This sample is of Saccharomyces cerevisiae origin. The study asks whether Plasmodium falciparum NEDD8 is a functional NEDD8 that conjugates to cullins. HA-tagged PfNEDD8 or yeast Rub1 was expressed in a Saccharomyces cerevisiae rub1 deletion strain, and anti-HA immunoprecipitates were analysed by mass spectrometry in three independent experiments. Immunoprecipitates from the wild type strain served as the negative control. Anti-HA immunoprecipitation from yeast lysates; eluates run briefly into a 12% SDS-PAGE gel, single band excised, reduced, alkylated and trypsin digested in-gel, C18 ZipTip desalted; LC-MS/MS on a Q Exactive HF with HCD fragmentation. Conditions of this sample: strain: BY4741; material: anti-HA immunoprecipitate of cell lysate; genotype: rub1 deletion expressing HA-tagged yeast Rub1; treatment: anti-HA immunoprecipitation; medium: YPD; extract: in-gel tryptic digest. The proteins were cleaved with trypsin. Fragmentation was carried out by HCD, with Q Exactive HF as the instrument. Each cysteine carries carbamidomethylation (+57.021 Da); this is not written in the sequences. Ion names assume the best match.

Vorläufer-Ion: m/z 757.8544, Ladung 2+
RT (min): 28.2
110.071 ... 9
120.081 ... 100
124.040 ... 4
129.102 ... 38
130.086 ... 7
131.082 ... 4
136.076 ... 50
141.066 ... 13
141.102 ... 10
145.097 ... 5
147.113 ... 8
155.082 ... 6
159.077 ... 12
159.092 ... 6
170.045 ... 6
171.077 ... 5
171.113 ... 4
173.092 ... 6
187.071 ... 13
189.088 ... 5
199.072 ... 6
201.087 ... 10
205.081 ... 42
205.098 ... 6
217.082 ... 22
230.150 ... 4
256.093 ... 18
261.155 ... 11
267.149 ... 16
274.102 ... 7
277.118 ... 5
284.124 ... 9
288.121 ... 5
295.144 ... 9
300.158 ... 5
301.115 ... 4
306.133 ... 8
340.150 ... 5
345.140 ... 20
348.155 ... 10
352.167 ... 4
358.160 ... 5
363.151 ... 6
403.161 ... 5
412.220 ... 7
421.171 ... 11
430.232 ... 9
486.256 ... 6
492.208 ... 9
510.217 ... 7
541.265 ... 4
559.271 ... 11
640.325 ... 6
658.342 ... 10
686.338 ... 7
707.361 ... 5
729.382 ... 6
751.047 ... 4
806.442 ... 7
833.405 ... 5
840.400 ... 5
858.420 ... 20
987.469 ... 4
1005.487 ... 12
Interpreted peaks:
* 120.081 = imm F
* 131.082 = internal GT-CO
* 141.066 = internal GT-H2O
* 145.097 = a2
* 155.082 = b2-H2O
* 159.077 = internal GT
* 171.113 = internal VA
* 173.092 = b2
* 187.071 = y2-H2O
* 189.088 = internal TD-CO
* 199.072 = internal TD-H2O
* 201.087 = internal AE
* 205.081 = y2
* 205.098 = internal FG
* 217.082 = internal TD
* 230.150 = internal TK
* 256.093 = internal GTD-H2O
* 267.149 = internal FF-CO
* 274.102 = internal GTD
* 277.118 = internal EF
* 288.121 = y3-H2O
* 295.144 = internal FF
* 300.158 = internal EVA
* 306.133 = y3
* 340.150 = internal EEV-H2O
* 345.140 = y4-H2O
* 348.155 = internal AEF
* 352.167 = internal FFG
* 358.160 = internal EEV
* 363.151 = y4
* 412.220 = b4-H2O
* 421.171 = internal FGTD
* 430.232 = b4
* 486.256 = internal KEEV
* 492.208 = y5-H2O
* 510.217 = y5
* 541.265 = b5-H2O
* 559.271 = b5
* 640.325 = b6-H2O
* 658.342 = b6
* 729.382 = b7
* 840.400 = b8-H2O
* 858.420 = b8
* 987.469 = b9-H2O
* 1005.487 = b9
Peptide matches: {"ATKEEVAEFFGTDA": 0.99}
Modifications: none | Elemental formula: C67H99N15O25 | Monoisotopic mass: 1513.6937 Da | Error: +0.4 ppm | Matched intensity: 72% | Protein: Single-stranded nucleic acid-binding protein (SBP1, P10080) | Residues: 197-210 | Taxon: Saccharomyces cerevisiae | Measured neutral mass: 1513.694 Da | Residues whose order the peaks leave open: A1-T2, K3-E4, D13-A14